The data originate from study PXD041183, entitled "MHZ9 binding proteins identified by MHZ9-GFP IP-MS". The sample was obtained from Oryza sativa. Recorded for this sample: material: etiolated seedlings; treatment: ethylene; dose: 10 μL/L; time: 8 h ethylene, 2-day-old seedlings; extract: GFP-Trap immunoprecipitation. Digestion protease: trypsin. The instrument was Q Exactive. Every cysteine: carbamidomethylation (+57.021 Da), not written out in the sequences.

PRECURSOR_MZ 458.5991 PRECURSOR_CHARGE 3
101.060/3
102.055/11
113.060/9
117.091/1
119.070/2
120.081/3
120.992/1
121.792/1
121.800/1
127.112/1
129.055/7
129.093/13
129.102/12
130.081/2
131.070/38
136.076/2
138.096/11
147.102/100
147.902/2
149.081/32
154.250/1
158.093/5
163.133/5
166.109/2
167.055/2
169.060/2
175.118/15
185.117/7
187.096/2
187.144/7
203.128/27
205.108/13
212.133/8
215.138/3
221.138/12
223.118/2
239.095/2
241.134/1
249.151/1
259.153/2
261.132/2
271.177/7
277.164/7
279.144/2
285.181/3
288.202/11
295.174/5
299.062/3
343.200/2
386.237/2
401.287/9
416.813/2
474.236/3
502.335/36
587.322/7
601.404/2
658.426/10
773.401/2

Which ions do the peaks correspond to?
102.06 [immonium E] | 158.09 [y1-NH3] | 175.12 [y1] | 271.18 [y2-NH3] | 288.20 [y2] | 343.20 [b3] | 401.29 [y3] | 474.24 [b4] | 502.34 [y4] | 587.32 [b5] | 601.40 [y5] | 658.43 [y6]

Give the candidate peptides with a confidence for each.
KVDMLEGVTILR
Match confidence: near certain

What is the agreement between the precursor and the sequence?
The theoretical m/z is 458.5989, which gives an error of +0.5 ppm.

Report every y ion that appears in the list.
y1, y2, y3, y4, y5 and y6.